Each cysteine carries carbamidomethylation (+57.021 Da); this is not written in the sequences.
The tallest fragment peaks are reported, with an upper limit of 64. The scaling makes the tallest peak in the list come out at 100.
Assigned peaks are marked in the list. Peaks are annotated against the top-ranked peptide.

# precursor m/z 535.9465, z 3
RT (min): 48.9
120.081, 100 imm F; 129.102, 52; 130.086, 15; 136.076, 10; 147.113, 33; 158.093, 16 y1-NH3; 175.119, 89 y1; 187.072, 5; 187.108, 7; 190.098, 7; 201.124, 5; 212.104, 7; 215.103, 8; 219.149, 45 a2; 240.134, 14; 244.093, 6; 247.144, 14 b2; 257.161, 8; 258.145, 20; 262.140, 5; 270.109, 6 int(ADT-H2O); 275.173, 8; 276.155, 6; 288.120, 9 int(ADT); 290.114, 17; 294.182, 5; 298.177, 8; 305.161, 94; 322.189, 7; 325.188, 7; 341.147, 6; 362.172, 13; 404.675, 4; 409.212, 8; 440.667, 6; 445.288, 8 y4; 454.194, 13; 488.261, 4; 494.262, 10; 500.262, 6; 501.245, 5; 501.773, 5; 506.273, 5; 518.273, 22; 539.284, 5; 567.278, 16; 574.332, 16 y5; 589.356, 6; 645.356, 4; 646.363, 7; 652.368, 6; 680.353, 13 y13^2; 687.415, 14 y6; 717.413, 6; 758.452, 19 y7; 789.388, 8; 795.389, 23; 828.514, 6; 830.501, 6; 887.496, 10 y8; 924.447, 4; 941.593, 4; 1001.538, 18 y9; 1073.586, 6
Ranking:
1) FVADTANEALEAAKR [high]
Mass error: +1.1 ppm
Share of listed intensity explained: 40%
Bond coverage: 8 of 14
Neutral mass: 1604.818 Da
Stretches of unproven order: F1-V2, A3-A6, A12-K14

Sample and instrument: The sample derives from Homo sapiens. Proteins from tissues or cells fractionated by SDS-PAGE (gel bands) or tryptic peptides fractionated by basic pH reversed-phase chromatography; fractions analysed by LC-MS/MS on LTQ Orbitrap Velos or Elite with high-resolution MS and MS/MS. Recorded for this sample: clinical group: histologically normal; time: fetal; material: gut; extract: basic reversed-phase peptide fractionation; method: basic reversed-phase fractionation, LTQ Orbitrap Elite; fraction: 15. Fragmented using HCD.